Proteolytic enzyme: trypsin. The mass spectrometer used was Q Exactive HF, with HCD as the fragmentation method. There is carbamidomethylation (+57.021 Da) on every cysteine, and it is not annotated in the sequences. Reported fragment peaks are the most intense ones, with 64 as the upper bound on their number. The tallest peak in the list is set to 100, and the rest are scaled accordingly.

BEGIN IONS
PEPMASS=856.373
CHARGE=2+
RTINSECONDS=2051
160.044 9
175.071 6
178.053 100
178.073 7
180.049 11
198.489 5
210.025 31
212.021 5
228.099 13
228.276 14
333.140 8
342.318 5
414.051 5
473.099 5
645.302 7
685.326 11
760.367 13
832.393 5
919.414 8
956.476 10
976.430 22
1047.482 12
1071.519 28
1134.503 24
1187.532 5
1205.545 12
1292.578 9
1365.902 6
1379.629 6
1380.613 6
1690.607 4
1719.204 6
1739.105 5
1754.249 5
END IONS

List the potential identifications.
1) SSASSSASAGSFGGSSYSK (confidence 99%)

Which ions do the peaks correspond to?
b2 at 175.071 | b3-H2O at 228.099 | b4 at 333.140 | y7 at 685.326 | y8 at 832.393 | y9 at 919.414 | y10 at 976.430 | y11 at 1047.482 | y12 at 1134.503 | y13-H2O at 1187.532 | y13 at 1205.545 | y14 at 1292.578 | y15 at 1379.629

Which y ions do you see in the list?
y7, y8, y9, y10, y11, y12, y13, y14 and y15.

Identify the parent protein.
Glycine-rich cell wall structural protein-like isoform X1 (LOC112457506, A0A6J1Q2J9, Temnothorax curvispinosus), residues 38 to 56; it is shared, with other genes numbering 1.

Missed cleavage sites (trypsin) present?
It has none.

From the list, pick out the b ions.
b2 and b4.